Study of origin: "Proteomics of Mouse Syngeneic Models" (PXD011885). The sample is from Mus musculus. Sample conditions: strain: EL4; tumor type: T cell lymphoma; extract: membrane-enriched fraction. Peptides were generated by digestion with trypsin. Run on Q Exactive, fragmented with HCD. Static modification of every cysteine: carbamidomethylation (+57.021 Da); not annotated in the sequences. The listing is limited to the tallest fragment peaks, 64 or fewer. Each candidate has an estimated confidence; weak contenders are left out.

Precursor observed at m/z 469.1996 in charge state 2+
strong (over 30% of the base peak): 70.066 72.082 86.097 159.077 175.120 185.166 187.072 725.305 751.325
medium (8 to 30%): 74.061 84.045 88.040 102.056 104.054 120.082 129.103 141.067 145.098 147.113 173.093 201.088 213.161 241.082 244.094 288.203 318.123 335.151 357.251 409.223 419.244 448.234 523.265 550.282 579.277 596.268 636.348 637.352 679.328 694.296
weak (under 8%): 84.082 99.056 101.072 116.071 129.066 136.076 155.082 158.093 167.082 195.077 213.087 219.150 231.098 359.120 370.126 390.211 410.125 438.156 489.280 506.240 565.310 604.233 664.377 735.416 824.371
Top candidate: DAGDMLCR
Assignment confidence: secure, 99%
Elemental formula: C35H60N12O14S2
Monoisotopic mass: 936.3793 Da
Precursor mass error: +5.7 ppm
Cleavages seen: 6 of 7
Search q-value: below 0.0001
From protein: Antigen peptide transporter 1 (Tap1, P21958)
Protein positions: 144-151
Species: Mus musculus
Measured neutral mass: 936.385 Da
Annotated peaks:
86.097 → L/I immonium
88.040 → a1
104.054 → M immonium
158.093 → y1-NH3
159.077 → a2
175.120 → y1
187.072 → b2
244.094 → b3
318.123 → y2-NH3
335.151 → y2
359.120 → b4
448.234 → y3
579.277 → y4
694.296 → y5
751.325 → y6